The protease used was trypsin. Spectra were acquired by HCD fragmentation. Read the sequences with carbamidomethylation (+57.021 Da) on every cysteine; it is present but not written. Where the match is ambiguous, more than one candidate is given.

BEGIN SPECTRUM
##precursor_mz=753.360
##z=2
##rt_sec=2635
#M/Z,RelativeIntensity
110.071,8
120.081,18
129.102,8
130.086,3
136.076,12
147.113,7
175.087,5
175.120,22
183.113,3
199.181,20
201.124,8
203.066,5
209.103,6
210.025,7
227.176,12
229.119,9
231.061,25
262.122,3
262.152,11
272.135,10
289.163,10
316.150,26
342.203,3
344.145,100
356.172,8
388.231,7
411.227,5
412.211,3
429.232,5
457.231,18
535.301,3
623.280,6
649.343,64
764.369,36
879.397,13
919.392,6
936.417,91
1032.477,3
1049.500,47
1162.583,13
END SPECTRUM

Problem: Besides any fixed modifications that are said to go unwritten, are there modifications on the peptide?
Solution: No, none.

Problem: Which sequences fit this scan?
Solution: DDILLGDDGGFVNR (prob. 90%)

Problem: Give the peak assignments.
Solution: y1 175.120; y2 289.163; y3 388.231; y4 535.301; y6 649.343; y7 764.369; y8 879.397; y9 936.417; y10 1049.500; y11 1162.583; b2 231.061; b3 344.145; b4 457.231; y2-NH3 272.135; y9-NH3 919.392; y10-NH3 1032.477; a2 203.066; a3 316.150; a4 429.232; internal-IL-CO 199.181; internal-DI-CO 201.124; internal-IL 227.176; internal-DI 229.119; internal-DIL 342.203; imm F 120.081

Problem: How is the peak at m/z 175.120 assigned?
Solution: m/z 175.120: y1, the last residue (R), charge 1+.

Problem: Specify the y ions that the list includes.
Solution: y1, y2, y3, y4, y6, y7, y8, y9, y10 and y11.